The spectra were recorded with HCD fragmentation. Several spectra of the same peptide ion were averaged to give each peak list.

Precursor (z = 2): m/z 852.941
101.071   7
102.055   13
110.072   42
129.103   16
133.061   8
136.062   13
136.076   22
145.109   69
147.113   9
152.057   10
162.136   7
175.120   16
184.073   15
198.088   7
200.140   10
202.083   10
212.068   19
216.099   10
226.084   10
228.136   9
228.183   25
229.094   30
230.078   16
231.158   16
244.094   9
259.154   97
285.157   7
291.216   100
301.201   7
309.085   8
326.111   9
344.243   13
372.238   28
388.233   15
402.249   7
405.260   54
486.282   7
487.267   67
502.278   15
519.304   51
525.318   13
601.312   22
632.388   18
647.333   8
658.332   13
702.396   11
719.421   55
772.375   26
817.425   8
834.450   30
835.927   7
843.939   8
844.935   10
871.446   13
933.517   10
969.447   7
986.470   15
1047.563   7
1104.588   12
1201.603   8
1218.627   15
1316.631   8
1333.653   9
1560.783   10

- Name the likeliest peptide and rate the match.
  1. [+144.1021]-NIDNGNVDSLNNK[+144.1021] - 99%

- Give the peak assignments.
  291.216 → y1
259.154 → b1
145.109 → cleaved tag
487.267 → b3
719.421 → y5
405.260 → y2
519.304 → y3
229.094 → internal-NN
834.450 → y6
372.238 → b2
772.375 → b6
601.312 → b4
632.388 → y4
230.078 → internal-DN
231.158 → a1
986.470 → b8
1218.627 → y10
388.233 → y2-17
502.278 → y3-17
344.243 → a2
871.446 → b7
658.332 → b5
1104.588 → y9
702.396 → y5-17
933.517 → y7
202.083 → internal-DN-28
200.140 → internal-LN-28
1333.653 → y11
228.136 → internal-LN
843.939 → prec-18^2
817.425 → y6-17
1201.603 → y10-17
1316.631 → y11-17
969.447 → b8-17
1047.563 → y8